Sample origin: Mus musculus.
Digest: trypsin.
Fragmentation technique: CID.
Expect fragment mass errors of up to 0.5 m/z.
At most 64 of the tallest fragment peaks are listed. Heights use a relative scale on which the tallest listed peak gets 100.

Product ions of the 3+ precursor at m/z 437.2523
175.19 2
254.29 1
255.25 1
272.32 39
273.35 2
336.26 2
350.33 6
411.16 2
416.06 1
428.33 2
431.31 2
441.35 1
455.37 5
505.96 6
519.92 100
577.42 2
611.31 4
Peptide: (tmt)-RPSEPLEPR (confidence 99%)
Elemental formula: C54[13C]4H97N16[15N]O17
Calculated monoisotopic mass: 1308.7353 Da
Mass error: -0.2 ppm
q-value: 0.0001
Precursor neutral mass: 1308.735 Da
Residues the ladder does not order: R1-E4, P5-E7
Assigned peaks:
175.19 2 y1
254.29 1 none
255.25 1 none
272.32 39 y2
273.35 2 none
336.26 2 none
350.33 6 b4++
411.16 2 none
416.06 1 none
428.33 2 none
431.31 2 p-H2O+++
441.35 1 none
455.37 5 none
505.96 6 none
519.92 100 b7++
577.42 2 none
611.31 4 y5